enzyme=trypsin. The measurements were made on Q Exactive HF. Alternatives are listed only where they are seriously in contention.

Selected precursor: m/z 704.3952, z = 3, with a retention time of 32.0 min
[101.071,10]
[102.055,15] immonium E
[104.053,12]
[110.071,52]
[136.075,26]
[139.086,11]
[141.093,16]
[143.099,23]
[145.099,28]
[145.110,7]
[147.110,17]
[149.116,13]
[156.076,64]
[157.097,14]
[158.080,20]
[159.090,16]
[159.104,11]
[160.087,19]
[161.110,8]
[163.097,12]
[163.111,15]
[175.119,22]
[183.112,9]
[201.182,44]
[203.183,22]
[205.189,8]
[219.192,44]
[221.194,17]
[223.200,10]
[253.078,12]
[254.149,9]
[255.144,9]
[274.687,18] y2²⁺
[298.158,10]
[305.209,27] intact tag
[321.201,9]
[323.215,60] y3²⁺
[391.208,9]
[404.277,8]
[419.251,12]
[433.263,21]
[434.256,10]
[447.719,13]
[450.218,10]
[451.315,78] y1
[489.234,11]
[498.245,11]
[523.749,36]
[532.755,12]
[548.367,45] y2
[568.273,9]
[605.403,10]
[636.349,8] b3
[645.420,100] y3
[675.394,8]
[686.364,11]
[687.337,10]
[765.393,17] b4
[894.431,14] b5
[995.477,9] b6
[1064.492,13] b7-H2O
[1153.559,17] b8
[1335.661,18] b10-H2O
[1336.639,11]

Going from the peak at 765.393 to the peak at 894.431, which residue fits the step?
Between the peaks lies a gap of 129.038, matching glutamate (E), for which the residue mass is 129.043.

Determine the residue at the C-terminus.
Lysine, written K.

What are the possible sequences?
  (itraq8)-TETEETSAVTIPPK(itraq8) - 99%

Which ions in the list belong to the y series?
y1, y2 and y3.

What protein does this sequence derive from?
I-connectin (C7M84_016129, A0A3R7NSY1), residues 958 to 971; number of other genes with the same peptide: 1.